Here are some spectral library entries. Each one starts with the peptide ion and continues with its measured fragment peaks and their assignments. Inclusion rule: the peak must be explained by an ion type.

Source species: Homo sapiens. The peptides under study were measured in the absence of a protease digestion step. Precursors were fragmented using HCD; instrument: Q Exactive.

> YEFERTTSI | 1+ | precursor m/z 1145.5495
86.097 13 Imm-L/I
120.081 12 Imm-F
577.331 78 y(5)
708.293 19 b(5)-NH3
725.327 37 b(5)
853.440 100 y(7)
910.385 9 b(7)-NH3
1014.460 24 b(8)
1127.540 90 parent-H2O
Match confidence: very high, 98%

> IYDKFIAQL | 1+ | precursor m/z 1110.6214
84.081 19 Imm-K-NH3
86.097 15 Imm-L/I
136.076 6 Imm-Y
244.129 31 int. DK
249.160 7 a(2)
261.160 8 int. FI
277.157 8 b(2)
391.200 9 int. DKF
392.181 20 b(3)
407.192 10 int. YDK
504.286 9 int. DKFI
520.278 40 b(4)
639.354 13 a(5)
649.334 34 b(5)-H2O
667.345 98 b(5)
719.451 11 y(6)
752.435 19 a(6)
780.428 100 b(6)
823.470 7 a(7)
834.476 11 y(7)
851.465 74 b(7)
962.499 13 b(8)-NH3
979.526 43 b(8)
997.536 7 y(8)
1092.620 10 parent-H2O
Match confidence: very high, 99%

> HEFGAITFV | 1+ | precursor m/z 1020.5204
72.081 25 Imm-V
86.097 62 Imm-L/I
110.072 36 Imm-H
120.081 22 Imm-F
215.139 10 int. IT
267.109 48 b(2)
414.175 23 b(3)
471.200 11 b(4)
514.238 14 a(5)
542.236 74 b(5)
627.324 34 a(6)
637.315 11 b(6)-H2O
655.320 100 b(6)
738.358 26 b(7)-H2O
754.409 13 y(7)
756.369 52 b(7)
885.422 16 b(8)-H2O
903.436 29 b(8)
1002.514 25 parent-H2O
Match confidence: very high, 99%